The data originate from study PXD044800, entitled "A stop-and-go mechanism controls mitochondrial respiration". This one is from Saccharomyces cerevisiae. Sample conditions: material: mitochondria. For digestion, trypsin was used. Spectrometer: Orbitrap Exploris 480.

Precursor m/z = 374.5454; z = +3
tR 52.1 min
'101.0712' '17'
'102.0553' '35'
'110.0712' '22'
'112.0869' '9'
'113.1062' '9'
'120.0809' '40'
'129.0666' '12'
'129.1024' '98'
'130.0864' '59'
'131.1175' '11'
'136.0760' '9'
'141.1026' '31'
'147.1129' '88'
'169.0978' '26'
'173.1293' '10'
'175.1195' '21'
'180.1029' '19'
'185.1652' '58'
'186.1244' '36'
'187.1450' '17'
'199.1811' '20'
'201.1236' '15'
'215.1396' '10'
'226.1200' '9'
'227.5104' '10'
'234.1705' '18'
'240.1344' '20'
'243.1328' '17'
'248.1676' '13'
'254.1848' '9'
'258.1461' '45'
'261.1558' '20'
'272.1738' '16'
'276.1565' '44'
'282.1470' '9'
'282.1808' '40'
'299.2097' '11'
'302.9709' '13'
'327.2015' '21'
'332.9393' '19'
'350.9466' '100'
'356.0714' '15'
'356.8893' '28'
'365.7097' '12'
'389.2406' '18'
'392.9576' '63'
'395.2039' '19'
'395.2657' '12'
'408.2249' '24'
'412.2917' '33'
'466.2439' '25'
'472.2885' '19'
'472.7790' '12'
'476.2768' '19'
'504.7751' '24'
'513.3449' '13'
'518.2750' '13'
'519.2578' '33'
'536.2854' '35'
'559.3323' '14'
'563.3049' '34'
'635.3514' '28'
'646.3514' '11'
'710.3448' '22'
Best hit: LK(+57.02)IM(+15.99)SSIEK [80%] / (+57.02)-LKIM(+15.99)SSIEK [10%]
Source protein: External NADH-ubiquinone oxidoreductase 1, mitochondrial (NDE1, P40215); Location: 252-260; Measured neutral mass: 1120.614 Da
Ion assignments, taking the likeliest candidate: 102.0553 is E immonium, 129.1024 is y_1-H2O, 130.0864 is y_1-NH3, 141.1026 is b_2-H2O++, 147.1129 is y_1, 258.1461 is y_2-H2O, 276.1565 is y_2, 282.1808 is b_2-NH3, 299.2097 is b_2, 389.2406 is y_3, 395.2657 is b_3-NH3, 412.2917 is b_3, 472.7790 is y_8-CH4SO++, 476.2768 is y_4, 504.7751 is y_8++, 559.3323 is b_4, 563.3049 is y_5, 646.3514 is b_5, 710.3448 is y_6